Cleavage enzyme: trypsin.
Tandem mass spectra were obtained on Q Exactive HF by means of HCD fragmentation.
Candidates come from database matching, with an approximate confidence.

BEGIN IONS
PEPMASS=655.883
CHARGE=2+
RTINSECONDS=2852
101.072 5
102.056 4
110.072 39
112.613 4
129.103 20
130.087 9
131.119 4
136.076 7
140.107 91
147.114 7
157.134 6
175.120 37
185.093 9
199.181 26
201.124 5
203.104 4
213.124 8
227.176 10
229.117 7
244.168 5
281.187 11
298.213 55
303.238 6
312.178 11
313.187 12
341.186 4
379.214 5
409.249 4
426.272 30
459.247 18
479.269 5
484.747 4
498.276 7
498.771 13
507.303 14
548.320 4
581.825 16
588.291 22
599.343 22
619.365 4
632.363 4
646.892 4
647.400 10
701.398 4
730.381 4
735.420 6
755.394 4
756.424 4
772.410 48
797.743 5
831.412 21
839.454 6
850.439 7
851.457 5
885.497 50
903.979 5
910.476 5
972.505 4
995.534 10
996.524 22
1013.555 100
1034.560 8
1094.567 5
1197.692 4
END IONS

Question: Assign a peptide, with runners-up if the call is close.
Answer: LK[+56.0262]QIK[+56.0262]EFHR - probable

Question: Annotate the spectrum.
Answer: 1013.56 = y7+ | 298.21 = b2+ | 885.50 = y6+ | 772.41 = y5+ | 110.07 = immonium H | 175.12 = y1+ | 426.27 = b3+ | 588.29 = y4+ | 599.34 = y8++ | 996.52 = y7-NH3+ | 459.25 = y3+ | 498.77 = y7-NH3++ | 313.19 = internal K[+56.0262]Q | 281.19 = b2-NH3+ | 312.18 = y2+ | 995.53 = y7-H2O+ | 498.28 = y7-H2O++ | 101.07 = immonium Q | 102.06 = immonium E | 409.25 = b3-NH3+ | 755.39 = y5-NH3+